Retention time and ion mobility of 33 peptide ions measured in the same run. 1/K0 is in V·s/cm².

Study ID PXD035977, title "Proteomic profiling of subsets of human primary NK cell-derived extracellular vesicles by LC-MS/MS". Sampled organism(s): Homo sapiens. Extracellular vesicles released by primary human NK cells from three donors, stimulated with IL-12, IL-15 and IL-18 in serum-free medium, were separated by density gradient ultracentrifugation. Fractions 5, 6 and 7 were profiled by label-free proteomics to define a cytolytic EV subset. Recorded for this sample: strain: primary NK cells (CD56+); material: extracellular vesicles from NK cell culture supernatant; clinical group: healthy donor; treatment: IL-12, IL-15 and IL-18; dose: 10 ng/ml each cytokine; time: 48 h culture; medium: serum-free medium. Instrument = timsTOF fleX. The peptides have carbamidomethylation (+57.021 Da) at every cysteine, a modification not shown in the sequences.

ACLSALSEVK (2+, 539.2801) RT 19.8 min; 1/K0 = 0.859
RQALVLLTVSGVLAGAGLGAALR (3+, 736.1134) RT 55.7 min; 1/K0 = 0.922
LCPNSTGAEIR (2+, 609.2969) RT 11.6 min; 1/K0 = 0.883
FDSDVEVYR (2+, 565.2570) RT 19.5 min; 1/K0 = 0.878
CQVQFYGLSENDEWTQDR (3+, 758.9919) RT 34.0 min; 1/K0 = 0.975
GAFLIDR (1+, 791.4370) RT 31.4 min; 1/K0 = 1.070
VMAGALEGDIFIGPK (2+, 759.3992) RT 38.6 min; 1/K0 = 1.036
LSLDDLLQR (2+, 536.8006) RT 39.5 min; 1/K0 = 0.866
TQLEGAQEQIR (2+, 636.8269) RT 11.4 min; 1/K0 = 0.925
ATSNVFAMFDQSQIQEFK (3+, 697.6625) RT 47.2 min; 1/K0 = 0.903
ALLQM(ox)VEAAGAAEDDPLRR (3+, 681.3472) RT 31.1 min; 1/K0 = 0.965
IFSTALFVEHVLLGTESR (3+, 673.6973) RT 54.1 min; 1/K0 = 0.872
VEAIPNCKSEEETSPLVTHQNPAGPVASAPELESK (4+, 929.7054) RT 26.0 min; 1/K0 = 0.980
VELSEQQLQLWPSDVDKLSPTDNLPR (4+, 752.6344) RT 45.5 min; 1/K0 = 0.941
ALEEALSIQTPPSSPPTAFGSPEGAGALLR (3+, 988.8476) RT 47.1 min; 1/K0 = 1.078
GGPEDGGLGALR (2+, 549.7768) RT 18.1 min; 1/K0 = 0.859
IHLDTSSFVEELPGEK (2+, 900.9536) RT 51.5 min; 1/K0 = 1.116
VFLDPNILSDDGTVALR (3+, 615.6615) RT 47.6 min; 1/K0 = 0.910
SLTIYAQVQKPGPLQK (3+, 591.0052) RT 23.5 min; 1/K0 = 0.862
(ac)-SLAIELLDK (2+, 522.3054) RT 37.7 min; 1/K0 = 0.859
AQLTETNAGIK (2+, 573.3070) RT 11.6 min; 1/K0 = 0.887
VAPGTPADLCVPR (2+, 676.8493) RT 22.6 min; 1/K0 = 0.956
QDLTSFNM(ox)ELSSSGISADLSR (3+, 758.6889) RT 39.0 min; 1/K0 = 1.013
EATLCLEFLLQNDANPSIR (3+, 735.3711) RT 50.2 min; 1/K0 = 0.965
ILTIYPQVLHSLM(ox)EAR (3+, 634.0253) RT 40.8 min; 1/K0 = 0.918
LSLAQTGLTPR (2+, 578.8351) RT 24.3 min; 1/K0 = 0.890
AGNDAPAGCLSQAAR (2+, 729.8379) RT 12.3 min; 1/K0 = 0.970
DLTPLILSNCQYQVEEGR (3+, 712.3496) RT 39.8 min; 1/K0 = 0.944
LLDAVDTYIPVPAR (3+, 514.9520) RT 40.8 min; 1/K0 = 0.857
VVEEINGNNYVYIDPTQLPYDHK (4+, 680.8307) RT 33.1 min; 1/K0 = 0.878
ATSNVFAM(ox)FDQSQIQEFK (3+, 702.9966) RT 39.4 min; 1/K0 = 0.912
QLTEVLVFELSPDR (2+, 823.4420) RT 46.7 min; 1/K0 = 1.057
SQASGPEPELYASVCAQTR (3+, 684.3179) RT 25.7 min; 1/K0 = 0.936